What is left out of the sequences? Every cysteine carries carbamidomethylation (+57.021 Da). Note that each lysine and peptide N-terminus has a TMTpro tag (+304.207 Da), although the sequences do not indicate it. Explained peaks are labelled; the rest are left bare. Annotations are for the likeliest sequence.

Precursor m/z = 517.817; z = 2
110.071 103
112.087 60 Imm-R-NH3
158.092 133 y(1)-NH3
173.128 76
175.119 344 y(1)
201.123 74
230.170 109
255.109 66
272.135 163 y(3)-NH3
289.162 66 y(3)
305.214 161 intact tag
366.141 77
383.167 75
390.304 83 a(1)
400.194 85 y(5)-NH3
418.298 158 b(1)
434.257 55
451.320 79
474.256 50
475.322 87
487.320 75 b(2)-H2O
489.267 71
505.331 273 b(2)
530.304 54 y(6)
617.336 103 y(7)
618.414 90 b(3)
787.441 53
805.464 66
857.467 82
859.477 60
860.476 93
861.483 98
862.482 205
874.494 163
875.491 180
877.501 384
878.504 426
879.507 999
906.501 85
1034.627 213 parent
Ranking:
  LSLGAGGR - very strong
PTMs: only the fixed ones | Share of listed intensity explained: 35% | Bonds covered: 5 of 7 | Source protein: Transmembrane protein 151A (Tmem151a, Q6GQT5) | Location: 406-413 | Species: Mus musculus | Neutral mass: 1033.619 Da | Residues whose order the peaks leave open: G4-A5

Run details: Organism of origin: Mus musculus. The sample: material: chondrocytes; extract: total protein (unenriched); fraction: 08. Peptides were produced with trypsin as the protease. Instrument of acquisition: Orbitrap Fusion Lumos.